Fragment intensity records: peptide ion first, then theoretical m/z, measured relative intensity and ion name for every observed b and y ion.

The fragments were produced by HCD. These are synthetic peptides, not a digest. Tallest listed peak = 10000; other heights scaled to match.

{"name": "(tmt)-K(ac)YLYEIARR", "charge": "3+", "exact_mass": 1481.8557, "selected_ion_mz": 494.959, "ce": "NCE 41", "peaks": [[175.12, 6899, "y1"], [200.64, 700, "b1(2+)"], [201.63, 200, "y3(2+)"], [258.17, 2200, "y4(2+)"], [331.22, 200, "y2"], [400.28, 10000, "b1"], [402.26, 1200, "y3"], [404.23, 800, "y6(2+)"], [460.77, 300, "y7(2+)"], [515.34, 900, "y4"], [542.30, 800, "y8(2+)"], [563.34, 9102, "b2"], [644.38, 600, "y5"], [654.88, 400, "b8(2+)"], [676.42, 5000, "b3"], [807.45, 600, "y6"], [839.49, 1100, "b4"], [968.53, 1200, "b5"], [1083.59, 400, "y8"]]}

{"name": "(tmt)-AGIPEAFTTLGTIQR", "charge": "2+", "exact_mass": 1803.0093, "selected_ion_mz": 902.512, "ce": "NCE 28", "peaks": [[175.12, 1100, "y1"], [301.21, 1400, "b1"], [303.18, 200, "y2"], [358.23, 3301, "b2"], [416.26, 200, "y3"], [471.31, 10000, "b3"], [574.33, 300, "y5"], [667.36, 300, "y12(2+)"], [687.41, 200, "y6"], [697.41, 1000, "b5"], [768.45, 600, "b6"], [788.46, 300, "y7"], [889.51, 500, "y8"], [915.51, 400, "b7"], [1016.56, 200, "b8"], [1036.58, 500, "y9"], [1107.62, 900, "y10"], [1117.61, 200, "b9"], [1230.69, 200, "b10"], [1333.71, 5098, "y12"], [1388.76, 200, "b12"], [1503.82, 500, "y14"]]}

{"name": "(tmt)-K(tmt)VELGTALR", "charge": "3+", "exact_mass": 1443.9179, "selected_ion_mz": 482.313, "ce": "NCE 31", "peaks": [[175.12, 5601, "y1"], [288.20, 100, "y2"], [294.22, 1700, "b1(2+)"], [343.75, 1100, "b2(2+)"], [359.24, 200, "y3"], [408.27, 4099, "b3(2+)"], [460.29, 200, "y4"], [464.82, 1000, "b4(2+)"], [493.33, 1200, "b5(2+)"], [517.31, 1300, "y5"], [543.85, 4500, "b6(2+)"], [579.37, 10000, "b7(2+)"], [587.43, 200, "b1"], [630.39, 2100, "y6"], [635.91, 4600, "b8(2+)"], [759.44, 1300, "y7"], [858.50, 1200, "y8"], [1157.73, 200, "b7"]]}

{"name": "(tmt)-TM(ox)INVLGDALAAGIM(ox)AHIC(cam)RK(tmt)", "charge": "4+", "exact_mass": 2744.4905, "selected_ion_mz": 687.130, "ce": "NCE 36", "peaks": [[331.22, 375, "b1"], [376.28, 2876, "y1"], [467.93, 375, "y10(3+)"], [471.78, 375, "y5(2+)"], [478.25, 2500, "b2"], [507.30, 875, "y6(2+)"], [580.82, 1250, "y7(2+)"], [591.34, 2375, "b3"], [637.36, 1000, "y8(2+)"], [665.87, 3750, "y9(2+)"], [692.41, 625, "y3"], [701.39, 4875, "y10(2+)"], [705.38, 9375, "b4"], [793.44, 2625, "y12(2+)"], [804.45, 10000, "b5"], [828.97, 1125, "y13(2+)"], [886.48, 750, "y14(2+)"], [914.99, 3250, "y15(2+)"], [917.53, 1375, "b6"], [942.55, 375, "y5"], [971.53, 750, "y16(2+)"], [974.55, 625, "b7"], [1013.59, 750, "y6"], [1089.58, 1625, "b8"], [1160.62, 2125, "y7"]]}

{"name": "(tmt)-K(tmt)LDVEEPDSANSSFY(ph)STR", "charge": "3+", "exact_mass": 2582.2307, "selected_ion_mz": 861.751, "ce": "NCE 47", "peaks": [[175.12, 1801, "y1"], [276.17, 500, "y2"], [294.22, 700, "b1(2+)"], [350.76, 400, "b2(2+)"], [363.20, 600, "y3"], [408.27, 10000, "b3(2+)"], [457.81, 700, "b4(2+)"], [522.33, 1500, "b5(2+)"], [586.85, 800, "b6(2+)"], [606.23, 400, "y4"], [635.38, 100, "b7(2+)"], [692.89, 500, "b8(2+)"], [700.51, 200, "b2"], [736.41, 100, "b9(2+)"], [753.30, 300, "y5"], [815.54, 1500, "b3"], [840.33, 400, "y6"], [914.61, 200, "b4"], [927.36, 400, "y7"], [1041.40, 100, "y8"], [1043.65, 300, "b5"], [1112.44, 100, "y9"], [1172.69, 200, "b6"], [1199.47, 200, "y10"]]}

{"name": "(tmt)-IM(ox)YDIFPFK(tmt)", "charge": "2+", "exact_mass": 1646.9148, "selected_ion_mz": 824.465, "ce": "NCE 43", "peaks": [[343.25, 4500, "b1"], [376.28, 4900, "y1"], [490.29, 600, "b2"], [523.34, 1100, "y2"], [620.40, 10000, "y3"], [653.35, 200, "b3"], [767.47, 2700, "y4"], [768.38, 1000, "b4"], [880.55, 900, "y5"], [995.58, 300, "y6"], [1028.53, 200, "b6"], [1158.64, 200, "y7"]]}